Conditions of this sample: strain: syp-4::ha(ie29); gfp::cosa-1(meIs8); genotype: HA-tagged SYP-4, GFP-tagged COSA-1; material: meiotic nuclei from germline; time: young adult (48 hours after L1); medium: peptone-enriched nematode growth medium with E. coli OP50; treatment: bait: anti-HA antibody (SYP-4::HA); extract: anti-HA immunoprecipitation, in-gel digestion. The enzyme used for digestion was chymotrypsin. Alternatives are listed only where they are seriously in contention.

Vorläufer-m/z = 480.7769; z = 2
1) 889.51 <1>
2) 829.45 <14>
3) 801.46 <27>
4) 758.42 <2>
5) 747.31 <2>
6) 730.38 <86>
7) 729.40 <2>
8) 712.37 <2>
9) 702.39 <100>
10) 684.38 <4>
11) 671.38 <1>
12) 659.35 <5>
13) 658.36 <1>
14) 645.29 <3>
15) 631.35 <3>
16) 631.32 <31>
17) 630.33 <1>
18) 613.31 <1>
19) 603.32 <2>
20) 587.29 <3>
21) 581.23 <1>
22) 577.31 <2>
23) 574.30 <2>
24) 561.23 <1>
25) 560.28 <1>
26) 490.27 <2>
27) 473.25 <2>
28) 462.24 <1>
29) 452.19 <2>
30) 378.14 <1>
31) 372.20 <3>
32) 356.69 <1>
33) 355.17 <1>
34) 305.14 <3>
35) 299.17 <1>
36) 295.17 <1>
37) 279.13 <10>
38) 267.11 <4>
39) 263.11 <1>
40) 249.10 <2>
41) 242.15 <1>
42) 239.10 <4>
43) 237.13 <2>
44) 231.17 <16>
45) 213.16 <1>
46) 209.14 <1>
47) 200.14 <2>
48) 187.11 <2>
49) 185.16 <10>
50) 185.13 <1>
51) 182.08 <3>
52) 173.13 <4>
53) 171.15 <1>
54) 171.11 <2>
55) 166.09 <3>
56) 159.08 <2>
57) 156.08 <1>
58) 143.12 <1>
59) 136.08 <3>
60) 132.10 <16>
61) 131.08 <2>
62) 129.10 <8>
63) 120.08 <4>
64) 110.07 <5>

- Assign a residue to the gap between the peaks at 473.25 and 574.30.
  Observed 101.05, residue mass 101.05, matched to threonine (T).

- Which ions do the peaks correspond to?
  {"132.10": "y1", "231.17": "y2", "889.51": "y9", "159.08": "b2", "372.20": "b4", "473.25": "b5", "574.30": "b6", "631.32": "b7", "730.38": "b8", "829.45": "b9", "213.16": "y2-H2O", "355.17": "b4-NH3", "279.13": "b6-NH3++", "613.31": "b7-H2O", "712.37": "b8-H2O", "356.69": "b8-H2O++", "131.08": "a2", "603.32": "a7", "702.39": "a8", "801.46": "a9"}

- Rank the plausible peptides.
  1. ASGRTTGVVL [almost certain, 99%]

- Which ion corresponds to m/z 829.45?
  Identity of m/z 829.45: b9 - the first 9 residues (ASGRTTGVV), charge 1+.

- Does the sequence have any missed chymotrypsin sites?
  No.